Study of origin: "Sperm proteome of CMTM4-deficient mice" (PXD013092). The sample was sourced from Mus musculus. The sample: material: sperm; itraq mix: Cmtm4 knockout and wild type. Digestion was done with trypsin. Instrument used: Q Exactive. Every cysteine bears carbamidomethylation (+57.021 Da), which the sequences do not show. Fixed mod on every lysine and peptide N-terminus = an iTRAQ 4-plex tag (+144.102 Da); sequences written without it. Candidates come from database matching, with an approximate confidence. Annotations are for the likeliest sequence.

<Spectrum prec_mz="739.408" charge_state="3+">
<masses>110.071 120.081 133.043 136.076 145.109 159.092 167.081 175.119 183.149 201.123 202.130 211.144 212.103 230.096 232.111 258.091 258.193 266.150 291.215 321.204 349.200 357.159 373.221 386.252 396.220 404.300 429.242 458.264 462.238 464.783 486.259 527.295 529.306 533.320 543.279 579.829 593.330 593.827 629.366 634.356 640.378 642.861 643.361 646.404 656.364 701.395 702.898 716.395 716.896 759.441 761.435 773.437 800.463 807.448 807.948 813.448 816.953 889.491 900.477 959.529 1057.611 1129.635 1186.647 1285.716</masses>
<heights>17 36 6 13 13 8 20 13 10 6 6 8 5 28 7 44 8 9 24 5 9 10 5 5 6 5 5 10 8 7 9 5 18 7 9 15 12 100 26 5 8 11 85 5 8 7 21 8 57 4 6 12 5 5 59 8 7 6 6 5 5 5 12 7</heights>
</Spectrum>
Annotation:
120.081: imm(F)
145.109: tag ion
175.119: y1
258.193: b1
386.252: b2
533.320: b3
646.404: b4
716.395: y6
761.435: b5
813.448: y7
889.491: b6
900.477: y8
Top hit: IQFLDQVQSLSPEALLDR [90%]
Mods: only the fixed ones
Elemental formula: C96[13C]3H162N25[15N]O31
Calculated monoisotopic mass: 2215.1970 Da
Share of listed intensity explained: 13%
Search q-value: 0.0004
From protein: Coiled-coil domain-containing protein 40 (Ccdc40, Q8BI79)
Order not fixed by the main ion series: V7-L10, E13-D17